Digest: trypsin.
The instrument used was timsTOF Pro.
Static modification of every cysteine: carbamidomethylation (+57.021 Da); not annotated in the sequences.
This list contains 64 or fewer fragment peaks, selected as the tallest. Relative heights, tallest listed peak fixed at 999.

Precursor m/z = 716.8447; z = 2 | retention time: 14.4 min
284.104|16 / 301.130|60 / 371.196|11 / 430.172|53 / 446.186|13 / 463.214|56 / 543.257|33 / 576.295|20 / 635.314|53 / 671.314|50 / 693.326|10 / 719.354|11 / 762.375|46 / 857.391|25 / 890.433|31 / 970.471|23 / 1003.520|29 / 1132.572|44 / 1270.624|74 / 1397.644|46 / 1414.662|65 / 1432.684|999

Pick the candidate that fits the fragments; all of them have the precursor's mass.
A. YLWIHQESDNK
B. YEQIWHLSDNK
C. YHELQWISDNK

The answer is C, YHELQWISDNK. How many b and y ions does each candidate match? 4 for A, 5 for B and 13 for C.

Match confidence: high
Fragment annotation:
prec	1432.68
b2	301.13
y4	463.21
b3	430.17
y10(2+)	635.31
b5	671.31
y6	762.38
y9	1132.57
b4	543.26
y7	890.43
y8	1003.52
b6	857.39
b7	970.47
y5	576.30
y4-NH3	446.19